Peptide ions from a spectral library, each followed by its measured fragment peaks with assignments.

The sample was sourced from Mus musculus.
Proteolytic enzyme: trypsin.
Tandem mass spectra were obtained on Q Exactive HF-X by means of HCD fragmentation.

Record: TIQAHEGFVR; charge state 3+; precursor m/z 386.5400
84.045, 16 <imm. E-H2O>; 84.081, 19; 86.097, 71 <imm. L/I>; 87.056, 4; 90.095, 2;
120.081, 24 <imm. F>; 129.102, 32; 143.118, 26; 173.128, 28; 175.119, 35 <y1>;
187.144, 89 <a2>; 201.124, 8; 215.139, 14 <b2>; 244.165, 13; 258.156, 18;
275.184, 12; 293.171, 9; 342.188, 37; 358.219, 100; 395.229, 32;
401.215, 6; 463.231, 6 <y8-H2O++>; 463.728, 9 <y8-NH3++>; 478.277, 10 <y4>; 482.588, 7;
488.278, 6; 502.250, 6; 508.316, 7; 570.358, 3; 585.334, 4;
588.310, 12; 607.320, 11 <y5>; 642.353, 9; 643.364, 2; 658.330, 2;
682.327, 3; 744.378, 6 <y6>; 810.422, 2; 815.416, 2 <y7>; 994.510, 1
Est. probability: 99%

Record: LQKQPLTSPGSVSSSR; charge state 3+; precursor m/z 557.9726
120.081, 18; 129.102, 100; 147.113, 19; 155.082, 22 <internal PG>; 175.119, 20 <y1>;
187.144, 15 <internal LT-CO>; 215.139, 9 <internal LT>; 216.098, 9; 217.082, 8; 234.146, 9;
240.134, 11; 242.150, 18 <b2>; 340.726, 9; 379.693, 11 <y8-H2O++>; 388.698, 66 <y8++>;
397.206, 7; 414.271, 15; 432.211, 9 <y9++>; 436.214, 32 <y4>; 487.242, 15;
498.307, 13 <b4>; 535.285, 14 <y5>; 602.354, 13; 622.314, 22 <y6>; 664.857, 26;
679.336, 50 <y7>; 720.362, 13; 730.360, 39; 772.402, 20; 776.390, 70 <y8>;
816.488, 7; 863.424, 21 <y9>; 873.329, 16; 875.471, 12; 901.464, 8;
964.470, 18 <y10>; 986.410, 10; 988.565, 10; 1011.536, 6; 1012.525, 2;
1077.565, 2 <y11>; 1095.382, 1; 1124.609, 2; 1156.450, 1; 1174.608, 10 <y12>;
1328.695, 2
Est. probability: 99%

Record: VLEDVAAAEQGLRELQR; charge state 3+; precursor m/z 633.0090
136.076, 8; 147.113, 9; 157.133, 17; 175.119, 12 <y1>; 185.128, 13;
185.165, 47 <a2>; 201.123, 10; 205.097, 22; 213.160, 24 <b2>; 215.139, 11;
273.159, 11; 294.181, 9; 300.319, 4; 318.181, 55; 342.205, 4 <b3>;
344.144, 3 <internal EDV>; 358.162, 5 <internal LED>; 403.270, 7; 416.262, 3 <y3>; 418.200, 11;
457.229, 5 <b4>; 474.744, 2; 500.286, 5 <y8++>; 542.219, 14; 550.335, 3;
586.329, 10; 600.331, 8 <y10++>; 635.846, 14 <y11++>; 671.365, 36 <y12++>; 720.897, 21 <y13++>;
738.339, 9; 778.412, 30 <y14++>; 784.358, 13; 835.393, 100; 842.933, 65 <y15++>;
899.476, 14 <y16++>; 903.425, 4; 912.446, 3; 913.432, 3; 931.426, 10;
948.477, 6; 1001.538, 5; 1002.520, 5; 1012.500, 2; 1066.559, 2;
1091.618, 2; 1111.582, 2 <y9-NH3>; 1124.573, 1; 1131.626, 5; 1159.528, 1;
1182.636, 1; 1253.641, 2; 1254.686, 1; 1260.672, 2
Est. probability: 99%

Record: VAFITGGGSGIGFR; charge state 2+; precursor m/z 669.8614
101.071, 35; 102.055, 19; 120.081, 100 <imm. F>; 129.102, 36; 171.113, 38 <b2>;
175.119, 27 <y1>; 201.087, 17; 201.122, 10; 215.139, 9 <internal IT>; 233.165, 32 <internal FI-CO>;
261.159, 12 <internal FI>; 273.159, 18; 313.114, 6; 318.181, 43 <b3>; 329.145, 13;
331.124, 9; 379.210, 5 <y3>; 402.279, 5; 403.272, 7; 414.160, 9;
432.173, 5; 468.256, 11; 489.279, 6; 505.765, 10; 515.370, 4;
520.829, 5; 581.343, 7; 586.330, 51; 630.394, 10; 680.410, 11;
693.367, 6 <y7>; 697.374, 7; 714.390, 23; 750.392, 12 <y8>; 751.384, 4;
759.441, 5; 795.438, 3; 807.410, 46 <y9>; 809.445, 8; 813.457, 19;
844.534, 9; 890.469, 9; 908.457, 79 <y10>; 926.546, 5; 988.023, 5;
1003.558, 10; 1021.541, 17 <y11>; 1040.642, 15; 1081.563, 13; 1111.658, 4;
1116.635, 5; 1168.620, 5 <y12>; 1169.598, 3; 1194.643, 3; 1211.530, 1;
1239.623, 2; 1245.741, 2; 1297.732, 3; 1328.698, 1
Est. probability: 99%